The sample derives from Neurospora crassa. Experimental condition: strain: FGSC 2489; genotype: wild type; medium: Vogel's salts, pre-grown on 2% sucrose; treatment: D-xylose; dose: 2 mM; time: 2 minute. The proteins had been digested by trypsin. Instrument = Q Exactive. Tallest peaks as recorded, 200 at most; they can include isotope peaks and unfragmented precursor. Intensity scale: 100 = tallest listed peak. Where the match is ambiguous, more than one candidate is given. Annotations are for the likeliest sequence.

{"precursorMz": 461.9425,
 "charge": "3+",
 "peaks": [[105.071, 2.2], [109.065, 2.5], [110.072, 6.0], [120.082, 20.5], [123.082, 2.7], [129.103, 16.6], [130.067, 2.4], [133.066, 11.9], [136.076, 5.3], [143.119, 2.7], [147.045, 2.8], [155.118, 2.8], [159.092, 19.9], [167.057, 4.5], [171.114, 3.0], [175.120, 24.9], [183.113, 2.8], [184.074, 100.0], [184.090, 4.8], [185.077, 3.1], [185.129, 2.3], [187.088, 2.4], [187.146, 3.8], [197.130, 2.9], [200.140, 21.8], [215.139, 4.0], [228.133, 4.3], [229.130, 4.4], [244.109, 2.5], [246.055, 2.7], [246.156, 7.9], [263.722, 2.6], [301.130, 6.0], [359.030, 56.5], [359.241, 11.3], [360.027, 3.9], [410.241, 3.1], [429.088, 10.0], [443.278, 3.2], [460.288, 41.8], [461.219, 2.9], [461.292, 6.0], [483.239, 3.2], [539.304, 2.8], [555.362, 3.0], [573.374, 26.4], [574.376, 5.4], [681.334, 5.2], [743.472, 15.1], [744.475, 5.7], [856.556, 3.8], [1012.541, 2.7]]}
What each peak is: 175.120 [y1+], 246.156 [y2+], 359.241 [y3+], 460.288 [y4+], 573.374 [y5+], 743.472 [y7+], 856.556 [y8+], 228.133 [b2+], 229.130 [y2-NH3+], 555.362 [y5-H2O+], 681.334 [b7-NH3+], 200.140 [a2+], 301.130 [internal GGW], 159.092 [imm W], 461.292 [y4+ isotope], 574.376 [y5+ isotope], 744.475 [y7+ isotope]
Best candidate: NLGGWLGLLTLAR (0.99)
Chemical formula: C64H106N18O16; Calculated mass: 1382.8034 Da; Precursor error: +1.6 ppm; Share of listed intensity explained: 41%; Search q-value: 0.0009; Protein: General negative regulator of transcription subunit 1 (NCU04766, Q7S687); Species: Neurospora crassa; Order taken from the database: N1-L2, G3-W5, G7-L8